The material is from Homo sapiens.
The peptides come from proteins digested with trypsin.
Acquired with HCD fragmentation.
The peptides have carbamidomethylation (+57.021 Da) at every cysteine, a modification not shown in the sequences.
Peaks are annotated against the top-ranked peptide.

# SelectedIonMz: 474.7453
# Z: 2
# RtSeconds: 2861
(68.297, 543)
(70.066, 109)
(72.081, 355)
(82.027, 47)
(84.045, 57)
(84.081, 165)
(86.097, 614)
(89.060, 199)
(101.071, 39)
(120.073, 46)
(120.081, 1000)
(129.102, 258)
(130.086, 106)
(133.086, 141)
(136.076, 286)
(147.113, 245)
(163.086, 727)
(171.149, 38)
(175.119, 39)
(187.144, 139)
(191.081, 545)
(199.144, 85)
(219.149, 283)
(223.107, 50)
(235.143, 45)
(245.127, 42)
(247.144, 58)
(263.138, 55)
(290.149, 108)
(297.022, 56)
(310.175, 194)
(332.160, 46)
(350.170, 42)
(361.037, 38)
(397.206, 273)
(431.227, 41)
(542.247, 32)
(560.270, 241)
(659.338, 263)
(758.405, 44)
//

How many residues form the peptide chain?
7 amino acid residues.

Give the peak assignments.
Imm-F (120.081); a1 (163.086); b1 (191.081); Imm-V (72.081); Imm-Y (136.076); y3 (397.206); y5 (659.338); y1-H2O (129.102); y1 (147.113); y4 (560.270); y2 (310.175); Imm-K-NH3 (84.081); b2 (290.149); y1-NH3 (130.086); VV internal (199.144); VY internal (263.138); VYS-H2O internal (332.160); VY-CO internal (235.143); y6 (758.405); VYS internal (350.170); VV-CO internal (171.149)

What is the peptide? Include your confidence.
- (+43.01)-FVVYSYK - very high